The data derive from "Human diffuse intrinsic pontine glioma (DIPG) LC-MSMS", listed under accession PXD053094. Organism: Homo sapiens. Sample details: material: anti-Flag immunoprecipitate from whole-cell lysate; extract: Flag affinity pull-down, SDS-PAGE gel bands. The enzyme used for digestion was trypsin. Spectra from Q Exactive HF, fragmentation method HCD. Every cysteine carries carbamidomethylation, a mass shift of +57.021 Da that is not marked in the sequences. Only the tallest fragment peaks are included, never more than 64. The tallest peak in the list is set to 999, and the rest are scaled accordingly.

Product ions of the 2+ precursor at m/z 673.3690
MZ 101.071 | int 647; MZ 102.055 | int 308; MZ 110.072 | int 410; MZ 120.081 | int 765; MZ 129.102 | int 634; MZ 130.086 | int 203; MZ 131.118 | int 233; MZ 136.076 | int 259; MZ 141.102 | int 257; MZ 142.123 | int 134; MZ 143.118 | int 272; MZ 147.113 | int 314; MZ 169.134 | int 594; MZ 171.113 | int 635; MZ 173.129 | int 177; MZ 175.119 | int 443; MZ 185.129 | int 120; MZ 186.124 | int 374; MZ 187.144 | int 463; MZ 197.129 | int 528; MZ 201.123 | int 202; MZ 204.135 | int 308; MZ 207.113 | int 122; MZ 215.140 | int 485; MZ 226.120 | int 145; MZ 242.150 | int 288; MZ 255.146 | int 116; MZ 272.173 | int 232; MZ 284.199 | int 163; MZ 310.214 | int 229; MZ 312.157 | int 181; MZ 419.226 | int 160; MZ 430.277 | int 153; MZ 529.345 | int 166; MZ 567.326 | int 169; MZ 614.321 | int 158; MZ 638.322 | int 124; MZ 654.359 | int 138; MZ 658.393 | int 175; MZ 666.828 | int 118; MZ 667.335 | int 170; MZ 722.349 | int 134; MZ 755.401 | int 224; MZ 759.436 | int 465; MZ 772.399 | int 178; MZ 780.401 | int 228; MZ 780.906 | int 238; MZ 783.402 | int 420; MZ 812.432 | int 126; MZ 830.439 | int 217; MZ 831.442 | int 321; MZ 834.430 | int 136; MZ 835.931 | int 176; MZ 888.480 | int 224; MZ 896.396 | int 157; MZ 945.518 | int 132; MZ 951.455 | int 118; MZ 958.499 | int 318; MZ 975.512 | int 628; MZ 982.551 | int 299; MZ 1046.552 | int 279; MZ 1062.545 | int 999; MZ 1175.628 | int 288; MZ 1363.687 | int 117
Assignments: 175.119 (y1 +R), 430.277 (y4 +ALA), 529.345 (y5 +V), 658.393 (y6 +E), 759.436 (y7 +T), 888.480 (y8 +E), 975.512 (y9 +S), 1062.545 (y10 +S), 1175.628 (y11 +L), 171.113 (b2 +VA), 284.199 (b3 +L), 143.118 (a2), 102.055 (imm E)
Leading candidate: VALSSETEVALAR (confidence 99%)
PTMs: none
Theoretical neutral mass: 1344.7249 Da
Mass error: -1.1 ppm
Share of listed intensity explained: 27%
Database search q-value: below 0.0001
Organism: Homo sapiens